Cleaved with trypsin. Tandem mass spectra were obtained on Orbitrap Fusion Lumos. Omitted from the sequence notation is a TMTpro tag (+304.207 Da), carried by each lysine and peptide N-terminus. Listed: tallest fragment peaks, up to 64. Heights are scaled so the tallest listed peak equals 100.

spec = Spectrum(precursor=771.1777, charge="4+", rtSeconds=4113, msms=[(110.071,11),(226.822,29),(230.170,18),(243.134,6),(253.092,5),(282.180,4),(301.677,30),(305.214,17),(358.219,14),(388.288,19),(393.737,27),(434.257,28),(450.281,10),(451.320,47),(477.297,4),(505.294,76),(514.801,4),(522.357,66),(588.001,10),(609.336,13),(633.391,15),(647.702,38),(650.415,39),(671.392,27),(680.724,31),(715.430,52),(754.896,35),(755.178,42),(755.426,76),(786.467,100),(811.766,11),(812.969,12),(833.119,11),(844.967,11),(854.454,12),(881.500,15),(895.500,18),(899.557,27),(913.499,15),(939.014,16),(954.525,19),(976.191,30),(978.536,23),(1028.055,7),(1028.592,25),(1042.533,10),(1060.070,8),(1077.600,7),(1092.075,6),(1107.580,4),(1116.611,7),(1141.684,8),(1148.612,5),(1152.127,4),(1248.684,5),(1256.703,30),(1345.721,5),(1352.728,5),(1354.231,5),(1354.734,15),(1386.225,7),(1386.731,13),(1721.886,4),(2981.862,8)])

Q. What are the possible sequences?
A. EAPLAIELDHDKVM[Oxidation]NMQAK
Est. probability: 98%

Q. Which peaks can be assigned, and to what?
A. 110.071 = immonium H | 243.134 = IE internal | 253.092 = DH internal | 282.180 = APL internal | 305.214 = whole tag | 434.257 = b1 | 451.320 = y1 | 477.297 = a2 | 505.294 = b2 | 522.357 = y2 | 609.336 = y10^3+ | 633.391 = y3-NH3 | 647.702 = b12^3+ | 650.415 = y3 | 680.724 = b13^3+ | 715.430 = b4 | 754.896 = b11^2+ | 755.178 = prec-CH4SO^4+ | 755.426 = prec-CH4SO^4+ 13C | 786.467 = b5 | 812.969 = y9-CH4SO^2+ | 844.967 = y9^2+ | 881.500 = y10-CH4SO^2+ | 895.500 = y5 | 899.557 = b6 | 913.499 = y10^2+ | 978.536 = y6-CH4SO | 1028.592 = b7 | 1042.533 = y6 | 1060.070 = y13-CH4SO^2+ | 1077.600 = y7-CH4SO | 1092.075 = y13^2+ | 1116.611 = y14-CH4SO^2+ | 1141.684 = b8 | 1148.612 = y14^2+ | 1256.703 = b9

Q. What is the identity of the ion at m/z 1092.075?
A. Peak m/z 1092.075 -> y13^2+: the last 13 residues (ELDHDKVMNMQAK), charge 2+.

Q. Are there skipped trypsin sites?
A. Cleavage did not occur after K12; the total is 1.

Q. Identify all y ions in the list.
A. y1, y2, y3, y5, y6, y9, y10, y13 and y14.

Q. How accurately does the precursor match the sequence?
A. The theoretical value, m/z 771.1778, yields a relative error of -0.1 ppm.